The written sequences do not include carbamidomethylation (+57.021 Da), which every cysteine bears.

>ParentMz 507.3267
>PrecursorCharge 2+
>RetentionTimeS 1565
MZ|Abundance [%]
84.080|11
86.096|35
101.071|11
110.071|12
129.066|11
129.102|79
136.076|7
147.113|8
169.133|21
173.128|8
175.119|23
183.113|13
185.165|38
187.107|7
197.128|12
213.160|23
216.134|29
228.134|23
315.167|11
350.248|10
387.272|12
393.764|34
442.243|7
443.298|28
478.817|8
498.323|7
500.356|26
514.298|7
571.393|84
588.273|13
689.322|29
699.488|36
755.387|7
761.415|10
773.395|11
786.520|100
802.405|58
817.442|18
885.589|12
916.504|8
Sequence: GAVSKALIVR
Confidence in the match: confident, 99%
Modified residues: none; Theoretical neutral mass: 1012.6393 Da; Precursor error: -0.5 ppm; Bond coverage: 8 of 9; From protein: Large ribosomal subunit protein uL14 (rplN, A0A0H5B628); Location: 55-64; Protein's organism: Prevotella intermedia; Neutral mass: 1012.639 Da; Order not shown by the fragments: I8-V9
Matched peaks: {"imm(K-NH3)": 84.080, "imm(L/I)": 86.096, "a(2)+": 101.071, "b(2)+": 129.066, "y(1)+": 175.119, "internal IV-CO": 185.165, "internal VS": 187.107, "internal IV": 213.160, "internal SK": 216.134, "b(3)+": 228.134, "b(4)+": 315.167, "y(6)++": 350.248, "y(3)+": 387.272, "y(7)++": 393.764, "y(8)++": 443.298, "y(9)++": 478.817, "parent-H2O++": 498.323, "y(4)+": 500.356, "b(6)+": 514.298, "y(5)+": 571.393, "y(6)+": 699.488, "y(7)+": 786.520, "y(8)+": 885.589}

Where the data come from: Biological source: Prevotella intermedia ATCC 25611 = DSM 20706. The sample: strain: ATCC 25611. Proteolysis: trypsin. Data were collected on Orbitrap Fusion Lumos.